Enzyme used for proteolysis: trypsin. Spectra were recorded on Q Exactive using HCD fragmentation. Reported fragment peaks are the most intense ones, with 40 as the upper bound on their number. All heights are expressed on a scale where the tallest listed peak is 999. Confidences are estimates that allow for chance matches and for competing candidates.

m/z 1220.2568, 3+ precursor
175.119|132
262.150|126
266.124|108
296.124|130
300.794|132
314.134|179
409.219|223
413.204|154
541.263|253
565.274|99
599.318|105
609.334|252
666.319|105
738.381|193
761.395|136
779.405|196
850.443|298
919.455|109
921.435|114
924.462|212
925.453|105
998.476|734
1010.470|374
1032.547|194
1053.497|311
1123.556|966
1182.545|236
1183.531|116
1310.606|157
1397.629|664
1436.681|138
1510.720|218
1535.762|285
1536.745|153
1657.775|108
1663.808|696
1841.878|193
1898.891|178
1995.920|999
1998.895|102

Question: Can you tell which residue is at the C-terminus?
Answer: R (arginine).

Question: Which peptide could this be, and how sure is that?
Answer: GHALGETLAC(cam)LPSEVQPGPSFLSQEEWESLFSR (0.99)

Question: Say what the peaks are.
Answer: y1 175.119; y2 262.150; y3 409.219; y5 609.334; y6 738.381; y7 924.462; y8 1053.497; y9 1182.545; y10 1310.606; y11 1397.629; y12 1510.720; y13 1657.775; y15 1841.878; y15^2 921.435; y16 1898.891; y17 1995.920; y17^2 998.476; b3 266.124; b6 565.274; b7 666.319; b8 779.405; b9 850.443; b10 1010.470; b11 1123.556; b14 1436.681; b15 1535.762; b16 1663.808; b8-18 761.395; int. PSE-18 296.124; int. PSE 314.134; int. PSEV 413.204; int. PSEVQ 541.263; int. PGPSFL 599.318